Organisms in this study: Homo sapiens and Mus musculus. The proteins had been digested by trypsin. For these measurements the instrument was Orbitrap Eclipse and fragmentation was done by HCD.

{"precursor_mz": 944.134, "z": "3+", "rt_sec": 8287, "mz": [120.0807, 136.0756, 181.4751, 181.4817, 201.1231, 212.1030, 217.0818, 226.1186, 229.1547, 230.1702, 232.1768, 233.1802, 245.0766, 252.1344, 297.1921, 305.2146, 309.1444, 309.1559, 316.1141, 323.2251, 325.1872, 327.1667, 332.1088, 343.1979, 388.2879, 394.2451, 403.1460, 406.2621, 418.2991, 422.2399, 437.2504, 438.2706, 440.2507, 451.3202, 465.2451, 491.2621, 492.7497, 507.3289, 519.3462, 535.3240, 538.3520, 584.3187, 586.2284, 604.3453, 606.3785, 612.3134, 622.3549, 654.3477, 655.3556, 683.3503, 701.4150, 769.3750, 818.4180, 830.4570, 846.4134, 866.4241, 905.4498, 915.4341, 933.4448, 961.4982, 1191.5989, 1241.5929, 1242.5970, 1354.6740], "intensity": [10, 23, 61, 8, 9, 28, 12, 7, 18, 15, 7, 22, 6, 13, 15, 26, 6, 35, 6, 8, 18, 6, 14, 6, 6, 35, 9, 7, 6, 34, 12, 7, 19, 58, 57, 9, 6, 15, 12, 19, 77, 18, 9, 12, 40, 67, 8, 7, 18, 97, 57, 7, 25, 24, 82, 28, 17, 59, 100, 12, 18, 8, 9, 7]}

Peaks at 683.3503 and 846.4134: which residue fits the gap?
The gap amounts to 163.0631; the matching residue is tyrosine (Y) at residue mass 163.0633.

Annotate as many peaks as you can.
* 933.4448 = b5
* 683.3503 = b3
* 846.4134 = b4
* 538.3520 = y2
* 612.3134 = b2
* 915.4341 = b5-H2O
* 451.3202 = y1
* 701.4150 = y3
* 465.2451 = b1
* 309.1559 = int. PPGG
* 422.2399 = int. PPGGL
* 212.1030 = int. PGG
* 305.2146 = tag ion
* 818.4180 = a4
* 830.4570 = y4
* 136.0756 = immonium Y
* 535.3240 = int. PPGGLL
* 325.1872 = int. PGGL
* 584.3187 = a2
* 655.3556 = a3
* 905.4498 = a5
* 332.1088 = int. SED
* 252.1344 = int. PPG
* 961.4982 = y5
* 437.2504 = a1
* 217.0818 = int. SE
* 120.0807 = immonium F
* 1242.5970 = b9 iso1
* 403.1460 = int. SEDA
* 201.1231 = int. LS
* 1241.5929 = b9
* 438.2706 = int. PGGLL
* 1354.6740 = b10
* 245.0766 = int. ED
* 316.1141 = int. EDA

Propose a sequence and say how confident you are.
(tmtpro)-C(cam)FAYSPPGGLLSEDAMEYSK(tmtpro)
Confidence: secure

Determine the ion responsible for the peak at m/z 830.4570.
The signal at m/z 830.4570 is annotated y4: the last 4 residues (EYSK), charge 1+.